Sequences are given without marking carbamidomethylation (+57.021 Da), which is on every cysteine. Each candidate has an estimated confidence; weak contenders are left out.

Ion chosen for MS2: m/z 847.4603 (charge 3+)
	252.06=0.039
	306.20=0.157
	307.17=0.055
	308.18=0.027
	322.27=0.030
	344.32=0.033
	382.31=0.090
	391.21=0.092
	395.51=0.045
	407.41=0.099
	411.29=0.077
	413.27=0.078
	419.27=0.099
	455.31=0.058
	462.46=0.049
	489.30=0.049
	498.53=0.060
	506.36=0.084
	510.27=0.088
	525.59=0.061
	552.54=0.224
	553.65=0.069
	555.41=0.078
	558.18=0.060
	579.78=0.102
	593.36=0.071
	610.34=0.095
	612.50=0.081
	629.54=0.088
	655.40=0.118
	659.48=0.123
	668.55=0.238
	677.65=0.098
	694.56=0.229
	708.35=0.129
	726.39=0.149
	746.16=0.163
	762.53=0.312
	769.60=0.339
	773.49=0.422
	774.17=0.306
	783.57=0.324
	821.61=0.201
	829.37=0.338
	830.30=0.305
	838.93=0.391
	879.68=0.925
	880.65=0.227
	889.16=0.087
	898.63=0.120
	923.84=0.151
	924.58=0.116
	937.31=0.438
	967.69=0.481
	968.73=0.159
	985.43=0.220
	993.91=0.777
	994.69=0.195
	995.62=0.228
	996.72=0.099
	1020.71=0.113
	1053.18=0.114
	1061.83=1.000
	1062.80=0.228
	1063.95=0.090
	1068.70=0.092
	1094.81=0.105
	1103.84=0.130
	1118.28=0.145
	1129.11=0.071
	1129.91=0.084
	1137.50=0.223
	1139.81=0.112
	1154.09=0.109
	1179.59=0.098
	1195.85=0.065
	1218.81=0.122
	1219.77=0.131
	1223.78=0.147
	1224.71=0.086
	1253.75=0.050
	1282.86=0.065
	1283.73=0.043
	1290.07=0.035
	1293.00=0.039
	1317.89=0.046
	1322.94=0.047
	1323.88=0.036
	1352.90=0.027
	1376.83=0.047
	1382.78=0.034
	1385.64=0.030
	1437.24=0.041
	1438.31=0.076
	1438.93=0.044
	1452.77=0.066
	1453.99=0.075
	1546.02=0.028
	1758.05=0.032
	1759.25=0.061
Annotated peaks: {"382.31": "y3 +NLK[Label:13C(6)15N(2)]", "694.56": "y6 +ALQ", "967.69": "y9 +GTD", "1103.84": "y10 +K[Label:13C(6)15N(2)]", "552.54": "y10^2", "1218.81": "y11 +D", "1317.89": "y12 +V", "659.48": "y12^2", "1546.02": "y14 +VE", "773.49": "y14^2", "1758.05": "y16 +PD", "879.68": "y16^2", "937.31": "y17^2 +D", "993.91": "y18^2 +I", "1061.83": "y19^2 +K[Label:13C(6)15N(2)]", "708.35": "y19^3", "1118.28": "y20^2 +I", "746.16": "y20^3", "1154.09": "y21^2 +A", "769.60": "y21^3", "306.20": "b3 +AYA", "419.27": "b4 +I", "555.41": "b5 +K[Label:13C(6)15N(2)]", "668.55": "b6 +I", "783.57": "b7 +D", "995.62": "b9 +PD", "498.53": "b9^2", "1094.81": "b10 +V", "1223.78": "b11 +E", "612.50": "b11^2", "1322.94": "b12 +V", "1137.50": "b21^2", "968.73": "y9 M+1", "996.72": "b9 M+1", "1224.71": "b11 M+1", "1323.88": "b12 M+1"}
Proposed peptide: AYAIK[Label:13C(6)15N(2)]IDPDVEVDK[Label:13C(6)15N(2)]GTDALQNLK[Label:13C(6)15N(2)], 0.99
Modified residues: a heavy SILAC label on K5, a heavy SILAC label on K14 and a heavy SILAC label on K23; Elemental formula: C93[13C]18H182N22[15N]6O38; Mass error: -0.2 ppm; Explained intensity: 55%; Cleavages seen: 15 of 22; Measured neutral mass: 2539.359 Da; Residues whose order the peaks leave open: A1-Y2, P8-D9, G15-D17, A18-Q20, L22-K23

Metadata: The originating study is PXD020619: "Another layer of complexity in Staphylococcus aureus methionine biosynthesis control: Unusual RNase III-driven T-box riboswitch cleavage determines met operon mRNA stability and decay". This sample is of Staphylococcus aureus subsp. aureus str. Newman origin. Sample details: strain: Newman; material: cells; medium: chemically defined medium without methionine; treatment: methionine addition after methionine deprivation; dose: 10 mM methionine. Proteolysis was carried out with trypsin. MS2 resolution: low (0.5 m/z tolerance).